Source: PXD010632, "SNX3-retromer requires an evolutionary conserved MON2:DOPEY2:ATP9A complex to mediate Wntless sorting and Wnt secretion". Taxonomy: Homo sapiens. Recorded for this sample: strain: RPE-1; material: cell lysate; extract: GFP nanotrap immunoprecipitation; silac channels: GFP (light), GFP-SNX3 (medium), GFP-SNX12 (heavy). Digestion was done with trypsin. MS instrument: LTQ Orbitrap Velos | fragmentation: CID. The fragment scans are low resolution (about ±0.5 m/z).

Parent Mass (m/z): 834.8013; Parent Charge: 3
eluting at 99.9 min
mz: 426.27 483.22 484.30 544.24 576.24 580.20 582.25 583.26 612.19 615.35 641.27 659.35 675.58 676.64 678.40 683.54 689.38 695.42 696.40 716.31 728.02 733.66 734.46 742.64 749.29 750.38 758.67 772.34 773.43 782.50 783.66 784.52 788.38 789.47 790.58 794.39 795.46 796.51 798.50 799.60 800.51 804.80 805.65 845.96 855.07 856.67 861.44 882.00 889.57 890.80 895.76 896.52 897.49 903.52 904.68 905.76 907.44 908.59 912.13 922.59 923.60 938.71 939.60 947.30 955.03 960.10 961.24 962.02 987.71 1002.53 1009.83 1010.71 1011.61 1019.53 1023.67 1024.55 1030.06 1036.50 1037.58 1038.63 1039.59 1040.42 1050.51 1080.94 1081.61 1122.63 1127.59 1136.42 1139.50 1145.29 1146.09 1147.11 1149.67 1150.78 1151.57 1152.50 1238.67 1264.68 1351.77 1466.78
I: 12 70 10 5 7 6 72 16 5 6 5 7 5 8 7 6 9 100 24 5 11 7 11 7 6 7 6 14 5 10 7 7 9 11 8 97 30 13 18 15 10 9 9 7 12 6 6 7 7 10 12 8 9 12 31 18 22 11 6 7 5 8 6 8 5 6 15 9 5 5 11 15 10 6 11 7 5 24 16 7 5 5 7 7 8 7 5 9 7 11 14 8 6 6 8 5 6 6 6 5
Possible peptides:
  VLEDSDLK[+4.0251]K[+4.0251]SDIDEIVLVGGSTR[+6.0201]	99%
PTMs: a SILAC label on K8, a SILAC label on K9 and a heavy SILAC label on R23
Molecular formula: C100[13C]6H174[2H]8N28O40
Theoretical neutral mass: 2501.3772 Da
Cleavages seen: 13 of 22
Protein's organism: Homo sapiens
Observed mass: 2501.382 Da
Peaks accounted for:
y(7): 695.42
y(8): 794.39
y(6): 582.25
y(5): 483.22
b(16) 2+: 904.68
y(8) isotope: 795.46
y(7) isotope: 696.40
y(10) or b(9): 1036.50
y(9): 907.44
b(14) 2+: 798.50
y(6) isotope: 583.26
b(18) 2+: 1010.71
b(17) 2+: 961.24
y(21) 2+: 1146.09
b(7): 772.34
b(15) 2+: 855.07
y(4): 426.27
y(19) 2+: 1023.67
b(14)-H2O 2+: 789.47
y(9) isotope: 908.59
y(5) isotope: 484.30
y(11): 1151.57
y(9)-H2O: 889.57
b(6): 659.35
y(11) 2+: 576.24
y(17) 2+: 922.59
b(11): 1238.67
b(12): 1351.77
y(12): 1264.68
y(11) isotope: 1152.50
b(7) isotope: 773.43
b(5): 544.24